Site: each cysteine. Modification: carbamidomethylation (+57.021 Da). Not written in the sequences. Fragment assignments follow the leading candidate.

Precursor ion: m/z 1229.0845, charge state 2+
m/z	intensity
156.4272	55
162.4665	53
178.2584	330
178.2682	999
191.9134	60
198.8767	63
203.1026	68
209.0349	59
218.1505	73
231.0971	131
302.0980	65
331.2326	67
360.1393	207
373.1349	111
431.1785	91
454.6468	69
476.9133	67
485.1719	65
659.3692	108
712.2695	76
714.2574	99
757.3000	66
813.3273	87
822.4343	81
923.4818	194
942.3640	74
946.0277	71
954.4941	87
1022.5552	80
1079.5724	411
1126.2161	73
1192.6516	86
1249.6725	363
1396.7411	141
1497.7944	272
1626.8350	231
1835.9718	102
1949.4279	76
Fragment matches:
- 218.1505: y2 +AK
- 331.2326: y3 +L
- 659.3692: y6 +EQA
- 822.4343: y7 +Y
- 923.4818: y8 +T
- 1022.5552: y9 +V
- 1079.5724: y10 +G
- 1192.6516: y11 +L
- 1249.6725: y12 +G
- 1396.7411: y13 +F
- 1497.7944: y14 +T
- 1626.8350: y15 +E
- 231.0971: b2 +TE
- 360.1393: b3 +E
- 431.1785: b4 +A
- 714.2574: b7-H2O
- 813.3273: b8-H2O
- 942.3640: b9-H2O
- 203.1026: a2
- 302.0980: internal GDE
- 373.1349: internal EAGD
Interpretation: TEEAGDEVETFGLGVTYEQALAK
Posterior probability: 0.99
Mods: none | Source protein: Microtubule-associated protein (MAP2, A0A8I5R684) | Protein positions: 1062-1084 | Observed mass: 2456.154 Da

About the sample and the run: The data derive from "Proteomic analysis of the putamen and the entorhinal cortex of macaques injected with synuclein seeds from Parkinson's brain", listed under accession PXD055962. Experimental condition: organism: Papio (baboon). Enzymatic digestion was performed using trypsin. Spectra from Orbitrap Fusion Lumos, fragmentation method HCD.